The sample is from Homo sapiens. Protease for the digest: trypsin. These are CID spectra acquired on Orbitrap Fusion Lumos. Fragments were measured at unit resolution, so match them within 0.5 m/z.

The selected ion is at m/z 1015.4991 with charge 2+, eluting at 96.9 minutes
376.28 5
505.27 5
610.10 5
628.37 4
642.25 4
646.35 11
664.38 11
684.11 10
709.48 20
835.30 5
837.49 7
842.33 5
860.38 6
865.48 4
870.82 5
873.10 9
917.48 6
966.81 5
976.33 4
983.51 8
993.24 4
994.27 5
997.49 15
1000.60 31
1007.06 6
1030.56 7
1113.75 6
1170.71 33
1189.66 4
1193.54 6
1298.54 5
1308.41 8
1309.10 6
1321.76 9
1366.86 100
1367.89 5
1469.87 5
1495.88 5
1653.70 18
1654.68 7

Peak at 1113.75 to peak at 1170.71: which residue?
The difference is 56.96, which corresponds to glycine (G), residue mass 57.02.

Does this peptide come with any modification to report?
Yes: a TMT 6/10/11-plex tag on K17.

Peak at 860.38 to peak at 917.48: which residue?
For a gap of 57.10, the match is glycine (G), with residue mass 57.02.

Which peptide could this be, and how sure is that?
SDSASSEPVGIYQGFEK[+229.1629]
Certainty: very strong

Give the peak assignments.
y10 1366.86, y8 1170.71, y6 1000.60, y4 709.48, b7 664.38, b7-H2O 646.35, y10²⁺ 684.11, b13 1321.76, y6-NH3 983.51, y5 837.49, b11 1030.56, b9 860.38, b12 1193.54, y7 1113.75, b10 917.48, y2 505.27, b9-H2O 842.33, y10 13C 1367.89, y11 1495.88, y1 376.28

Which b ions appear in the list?
b7, b9, b10, b11, b12 and b13.